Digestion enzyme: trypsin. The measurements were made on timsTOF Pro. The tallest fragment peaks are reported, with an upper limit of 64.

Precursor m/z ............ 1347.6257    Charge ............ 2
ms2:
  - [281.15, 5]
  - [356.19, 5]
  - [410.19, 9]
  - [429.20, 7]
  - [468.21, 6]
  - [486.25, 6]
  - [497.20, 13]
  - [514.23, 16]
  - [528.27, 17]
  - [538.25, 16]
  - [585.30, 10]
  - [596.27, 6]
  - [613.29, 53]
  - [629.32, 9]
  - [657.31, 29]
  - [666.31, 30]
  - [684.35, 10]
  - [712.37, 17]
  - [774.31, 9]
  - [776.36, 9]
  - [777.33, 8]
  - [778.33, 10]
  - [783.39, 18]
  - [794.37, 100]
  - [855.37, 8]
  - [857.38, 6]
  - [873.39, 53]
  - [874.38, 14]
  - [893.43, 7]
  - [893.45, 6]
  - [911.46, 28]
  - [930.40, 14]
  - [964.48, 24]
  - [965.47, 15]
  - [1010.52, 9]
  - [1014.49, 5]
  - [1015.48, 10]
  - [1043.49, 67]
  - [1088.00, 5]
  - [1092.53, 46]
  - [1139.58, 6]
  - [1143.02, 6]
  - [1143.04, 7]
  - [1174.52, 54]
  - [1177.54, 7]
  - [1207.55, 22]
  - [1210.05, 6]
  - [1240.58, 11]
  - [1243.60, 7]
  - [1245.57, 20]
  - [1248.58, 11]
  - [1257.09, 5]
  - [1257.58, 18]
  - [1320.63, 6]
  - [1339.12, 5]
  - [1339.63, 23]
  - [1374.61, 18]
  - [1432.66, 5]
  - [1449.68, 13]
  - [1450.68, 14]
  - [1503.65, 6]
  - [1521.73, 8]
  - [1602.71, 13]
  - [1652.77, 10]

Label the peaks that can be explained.
y2 = 281.15, y3 = 410.19, y4 = 538.25, y5 = 666.31, y6 = 794.37, y7 = 893.43, y8 = 964.48, y9 = 1092.53, y11 = 1320.63, y12 = 1449.68, b5 = 528.27, b6 = 657.31, b8 = 873.39, b9 = 930.40, b10 = 1043.49, b11 = 1174.52, b12 = 1245.57, b13 = 1374.61, b14 = 1503.65, b15 = 1602.71, y6-18 = 776.36, y6-17 = 777.33, y12-17 = 1432.66, b8-18 = 855.37, parent-17^2+ = 1339.12, internal VQQ = 356.19, internal AEDL = 429.20, internal QQQE = 514.23, y12 M+1 = 1450.68

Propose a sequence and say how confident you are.
VAEDLESEGLMAEEVQAVQQQEVY (99%)

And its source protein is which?
Spectrin alpha chain, non-erythrocytic 1 (SPTAN1, Q13813), residues 1153 to 1176.

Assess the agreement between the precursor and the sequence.
The error is -0.4 ppm, given a calculated m/z of 1347.6262.

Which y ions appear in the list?
y2, y3, y4, y5, y6, y7, y8, y9, y11 and y12.